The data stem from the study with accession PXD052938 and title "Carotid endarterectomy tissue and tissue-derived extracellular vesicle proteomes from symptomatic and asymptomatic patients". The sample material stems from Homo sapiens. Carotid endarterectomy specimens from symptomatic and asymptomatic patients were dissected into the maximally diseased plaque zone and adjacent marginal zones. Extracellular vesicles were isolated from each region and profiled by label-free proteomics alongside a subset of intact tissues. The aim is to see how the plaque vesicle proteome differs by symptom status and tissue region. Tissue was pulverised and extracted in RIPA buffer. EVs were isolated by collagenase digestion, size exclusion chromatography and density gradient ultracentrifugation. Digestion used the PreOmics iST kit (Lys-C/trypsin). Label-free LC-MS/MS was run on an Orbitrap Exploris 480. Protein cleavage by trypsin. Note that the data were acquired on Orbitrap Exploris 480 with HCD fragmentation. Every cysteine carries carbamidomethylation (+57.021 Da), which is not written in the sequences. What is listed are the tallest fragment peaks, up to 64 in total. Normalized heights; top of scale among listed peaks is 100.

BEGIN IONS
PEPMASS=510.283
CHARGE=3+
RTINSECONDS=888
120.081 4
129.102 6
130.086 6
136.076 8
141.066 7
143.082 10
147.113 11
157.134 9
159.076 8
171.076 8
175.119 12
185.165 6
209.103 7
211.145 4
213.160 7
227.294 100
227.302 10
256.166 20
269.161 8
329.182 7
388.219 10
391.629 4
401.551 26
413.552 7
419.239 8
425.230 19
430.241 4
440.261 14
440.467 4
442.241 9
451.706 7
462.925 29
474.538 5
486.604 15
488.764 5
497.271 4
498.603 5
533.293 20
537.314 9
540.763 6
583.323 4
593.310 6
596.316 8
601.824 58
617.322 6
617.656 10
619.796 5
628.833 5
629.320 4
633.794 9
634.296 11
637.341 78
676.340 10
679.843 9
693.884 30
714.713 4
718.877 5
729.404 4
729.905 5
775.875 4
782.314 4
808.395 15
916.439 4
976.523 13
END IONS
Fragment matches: 175.119 is y1 +R; 440.261 is y4 +PPA; 537.314 is y5 +P; 269.161 is y5 2+; 419.239 is y8 2+ +RGS; 533.293 is y10 2+ +LD; 601.824 is y11 2+ +H; 637.341 is y12 2+ +A; 425.230 is y12 3+; 693.884 is y13 2+ +L; 462.925 is y13 3+; 729.404 is y14 2+ +A; 486.604 is y14 3+; 143.082 is b2 +AA; 256.166 is b3 +L; 593.310 is y11-NH3 2+; 628.833 is y12-NH3 2+; 442.241 is LDRG internal; 729.905 is y14 2+ M+1
Peptide candidates:
- AALAHLDRGSPPPAR	near certain, 99%
Mods: none; Molecular formula: C66H109N23O19; Cleavages seen: 9 of 14; Peptide ends: one end was not made by the enzyme